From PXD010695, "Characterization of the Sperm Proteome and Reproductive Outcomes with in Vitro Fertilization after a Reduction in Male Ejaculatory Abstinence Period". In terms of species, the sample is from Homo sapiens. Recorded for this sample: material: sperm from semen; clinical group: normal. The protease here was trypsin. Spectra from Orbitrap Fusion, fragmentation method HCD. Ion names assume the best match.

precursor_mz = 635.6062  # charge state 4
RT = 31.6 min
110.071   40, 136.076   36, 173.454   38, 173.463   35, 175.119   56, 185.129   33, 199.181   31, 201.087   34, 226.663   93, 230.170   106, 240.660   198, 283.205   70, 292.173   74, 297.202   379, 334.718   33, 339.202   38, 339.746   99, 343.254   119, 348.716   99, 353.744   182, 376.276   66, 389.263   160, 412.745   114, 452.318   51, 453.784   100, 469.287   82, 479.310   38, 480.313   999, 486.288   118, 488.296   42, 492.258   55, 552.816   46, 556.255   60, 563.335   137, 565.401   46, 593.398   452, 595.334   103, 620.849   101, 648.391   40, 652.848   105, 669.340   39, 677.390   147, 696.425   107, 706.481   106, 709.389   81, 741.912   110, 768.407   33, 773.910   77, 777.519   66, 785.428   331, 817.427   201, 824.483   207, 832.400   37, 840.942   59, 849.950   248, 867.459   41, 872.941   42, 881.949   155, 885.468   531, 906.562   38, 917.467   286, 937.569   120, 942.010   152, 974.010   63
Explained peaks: y(1) +R = 175.119, y(4) +YAM[+15.9949] = 556.255, y(5) +L = 669.340, y(6) +Y = 832.400, y(7)++ +K[+229.1629] = 595.334, y(8)++ +D = 652.848, y(9)++ +I = 709.389, y(10)++ +E = 773.910, y(11)++ +S = 817.427, y(12)++ +E = 881.949, y(13)++ +A = 917.467, y(14)++ +L = 974.010, b(1) +[+229.1629]-L = 343.254, b(2) +H = 480.313, b(2)++ = 240.660, b(3) +L = 593.398, b(3)++ = 297.202, b(4) +L = 706.481, b(4)++ = 353.744, b(5) +A = 777.519, b(5)++ = 389.263, b(6) +E = 906.562, b(6)++ = 453.784, y(4)-CH4SO = 492.258, y(6)-CH4SO = 768.407, y(7)-CH4SO++ = 563.335, y(8)-CH4SO++ = 620.849, y(9)-CH4SO++ = 677.390, y(10)-CH4SO++ = 741.912, y(11)-CH4SO++ = 785.428, y(12)-CH4SO++ = 849.950, y(12)-H2O++ = 872.941, y(13)-CH4SO++ = 885.468, y(14)-CH4SO++ = 942.010, b(7)-H2O++ = 488.296, b(8)-H2O++ = 552.816, a(2) = 452.318, a(3) = 565.401, int. LA = 185.129, int. AE = 201.087, H immonium = 110.071, Y immonium = 136.076, cleaved tag = 230.170
Sequences that fit:
#1 [+229.1629]-LHLLAESEIDK[+229.1629]YLYAM[+15.9949]R [99%]
Mods: a TMT 6/10/11-plex tag on the N-terminus, a TMT 6/10/11-plex tag on K11 and oxidation on M16; Calculated monoisotopic mass: 2538.3922 Da; Precursor mass error: +1.4 ppm; Share of listed intensity explained: 80%; Backbone bonds with an ion: 14 of 16; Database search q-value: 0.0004; Protein: Isoform 3 of Hexokinase-1 (HK1, P19367-3); Protein positions: 18-34; Species: Homo sapiens; Observed mass: 2538.396 Da; Order taken from the database: Y14-M16